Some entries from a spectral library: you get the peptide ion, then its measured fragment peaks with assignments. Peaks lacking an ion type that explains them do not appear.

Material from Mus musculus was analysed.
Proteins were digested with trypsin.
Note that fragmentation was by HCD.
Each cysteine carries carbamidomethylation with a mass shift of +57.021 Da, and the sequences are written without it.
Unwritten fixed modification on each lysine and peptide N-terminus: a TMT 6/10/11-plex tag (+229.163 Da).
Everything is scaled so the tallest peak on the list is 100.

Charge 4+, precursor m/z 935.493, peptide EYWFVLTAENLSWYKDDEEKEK
230.170|100 whole tag
120.081|77 Imm-F
102.055|54 Imm-E
376.275|50 y1
136.076|48 Imm-Y
855.423|36 b4
159.092|31 Imm-W
954.492|27 b5
359.213|21 b1
708.354|19 b3
1073.077|18 y11(2+) M+1
522.276|17 b2
560.835|16 y5(2+)
1067.579|12 b6
1072.578|12 y11(2+)
618.347|10 y6(2+)
1029.059|8 y10(2+)
Confidence: 0.90